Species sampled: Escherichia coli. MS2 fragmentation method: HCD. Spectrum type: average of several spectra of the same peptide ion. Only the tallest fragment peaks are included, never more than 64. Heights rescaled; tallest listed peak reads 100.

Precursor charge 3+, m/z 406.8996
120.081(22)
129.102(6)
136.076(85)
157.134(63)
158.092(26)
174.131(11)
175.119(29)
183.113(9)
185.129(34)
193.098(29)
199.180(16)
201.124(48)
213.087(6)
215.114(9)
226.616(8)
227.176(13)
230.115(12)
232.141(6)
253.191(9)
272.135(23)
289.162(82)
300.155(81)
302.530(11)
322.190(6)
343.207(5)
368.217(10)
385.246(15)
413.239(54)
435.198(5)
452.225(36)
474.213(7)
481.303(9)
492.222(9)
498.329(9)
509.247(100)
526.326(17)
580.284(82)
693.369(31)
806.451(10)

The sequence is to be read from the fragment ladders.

The precursor ion (m/z 406.8996, charge 3+) has a neutral mass of 1217.677 Da.

y series, read from the C-terminus, starting from water plus a proton (19.018):
y1 175.119: +156.101 = R
y2 232.141: +57.022 = G
y3 289.162: +57.021 = G
y4 452.225: +163.063 = Y
y5 509.247: +57.022 = G
y6 580.284: +71.037 = A
y7 693.369: +113.085 = L/I
y8 806.451: +113.082 = L/I
What is left from the last y ion to MH+: 412.23 = a gap of unknown composition

b ions read from the N-terminal end; the starting point is a proton (1.007):
b2 185.129: +184.122 = a gap that fits A + L/I (order open)
b3 300.155: +115.026 = D
b4 413.239: +113.084 = L/I
b5 526.326: +113.087 = L/I

These steps get as far as [184.122 Da]DLLLAGYGGR, leaving the gaps open. L is written for L/I.

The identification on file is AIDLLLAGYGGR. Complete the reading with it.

The gap of 184.122 is AI, calculated 184.121.
The peptide's calculated mass is 1217.677 Da.

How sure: almost certain, 99%
Annotated peaks: 136.08 is imm(Y) | 157.13 is a2+ | 158.09 is y1-NH3+ | 175.12 is y1+ | 185.13 is b2+ | 199.18 is internal-LL-CO | 215.11 is y2-NH3+ | 226.62 is y4++ | 227.18 is internal-LL | 232.14 is y2+ | 272.14 is y3-NH3+ | 289.16 is y3+ | 300.16 is b3+ | 385.25 is a4+ | 413.24 is b4+ | 435.20 is y4-NH3+ | 452.23 is y4+ | 492.22 is y5-NH3+ | 498.33 is a5+ | 509.25 is y5+ | 526.33 is b5+ | 580.28 is y6+ | 693.37 is y7+ | 806.45 is y8+